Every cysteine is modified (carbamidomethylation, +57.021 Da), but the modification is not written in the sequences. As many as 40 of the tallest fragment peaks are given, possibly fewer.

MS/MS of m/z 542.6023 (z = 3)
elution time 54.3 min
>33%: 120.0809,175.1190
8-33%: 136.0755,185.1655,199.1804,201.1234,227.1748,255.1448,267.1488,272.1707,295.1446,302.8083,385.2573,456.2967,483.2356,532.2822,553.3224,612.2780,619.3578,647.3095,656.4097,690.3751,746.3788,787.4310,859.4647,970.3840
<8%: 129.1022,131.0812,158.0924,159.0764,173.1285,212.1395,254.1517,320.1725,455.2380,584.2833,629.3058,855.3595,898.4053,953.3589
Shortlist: {"RYYEQDDLSALPR": "secure"}
Calculated mass: 1624.7845 Da | Precursor mass error: +0.3 ppm | Matched intensity: 37% | Bonds covered: 9 of 12 | Species: Proteus mirabilis
Peak assignments: y1 175.12 | y2-NH3 255.14 | b7 970.38 | y4 456.30 | b4 612.28 | y2 272.17 | b3 483.24 | imm. Y 136.08 | y3 385.26 | y6 656.41 | a3 455.24 | y1-NH3 158.09 | b7-NH3 953.36 | b2 320.17 | a4 584.28 | b6 855.36
Probably mixed in: ILLVDGGGSVR, 2+, precursor 543.32. Ions: b2 227.17 | y6 532.28 | y7 647.31 | y8 746.38 | y9 859.46

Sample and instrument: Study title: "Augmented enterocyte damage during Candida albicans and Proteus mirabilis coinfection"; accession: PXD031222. The study's record names Candida albicans and Proteus mirabilis HI4320. Sample conditions: strain: HI4320; medium: KBM cell culture medium; treatment: none (unconditioned medium); time: 5 h. Protein cleavage by trypsin. The spectra were recorded on Q Exactive HF.